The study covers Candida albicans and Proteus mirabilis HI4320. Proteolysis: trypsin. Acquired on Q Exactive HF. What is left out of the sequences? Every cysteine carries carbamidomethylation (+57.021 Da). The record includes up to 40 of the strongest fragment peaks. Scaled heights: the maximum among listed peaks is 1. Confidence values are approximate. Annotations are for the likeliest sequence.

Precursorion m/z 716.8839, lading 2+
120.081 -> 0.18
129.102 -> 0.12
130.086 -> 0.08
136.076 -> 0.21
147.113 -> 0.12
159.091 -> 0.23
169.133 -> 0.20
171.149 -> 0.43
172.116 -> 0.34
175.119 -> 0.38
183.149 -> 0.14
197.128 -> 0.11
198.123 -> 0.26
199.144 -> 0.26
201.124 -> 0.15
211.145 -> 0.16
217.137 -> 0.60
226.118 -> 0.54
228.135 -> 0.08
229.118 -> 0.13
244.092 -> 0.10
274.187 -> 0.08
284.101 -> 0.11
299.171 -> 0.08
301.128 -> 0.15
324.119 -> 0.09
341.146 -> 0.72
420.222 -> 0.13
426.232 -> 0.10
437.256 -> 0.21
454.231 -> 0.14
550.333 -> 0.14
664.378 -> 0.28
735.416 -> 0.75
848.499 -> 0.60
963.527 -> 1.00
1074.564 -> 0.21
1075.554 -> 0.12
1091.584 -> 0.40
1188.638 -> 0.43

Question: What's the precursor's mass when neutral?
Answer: With 1.00728 as the proton mass, (m/z − 1.00728) × 2 = 1431.753 Da.

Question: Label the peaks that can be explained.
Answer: y8 at 963.527 | y6 at 735.416 | int PQD at 341.146 | y7 at 848.499 | a2 at 217.137 | int PQ at 226.118 | y10 at 1188.638 | y9 at 1091.584 | y1 at 175.119 | y5 at 664.378 | int PQ-CO at 198.123 | imm Y at 136.076 | y9-NH3 at 1074.564 | int LP at 211.145 | int DI-CO at 201.124 | int LP-CO at 183.149 | int LPQD at 454.231 | y4 at 550.333 | int DI at 229.118 | y3-NH3 at 420.222 | int QD at 244.092 | int IAN at 299.171 | int NL at 228.135 | y2 at 274.187

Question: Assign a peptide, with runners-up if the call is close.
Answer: MLPQDIANLYVR
Confidence in the match: very strong
Close rivals: none

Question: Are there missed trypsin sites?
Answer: Missed cleavages: none.

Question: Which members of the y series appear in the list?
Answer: y1, y2, y4, y5, y6, y7, y8, y9 and y10.

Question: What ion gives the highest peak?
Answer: m/z 963.527, ion y8, the last 8 residues (DIANLYVR), charge 1+.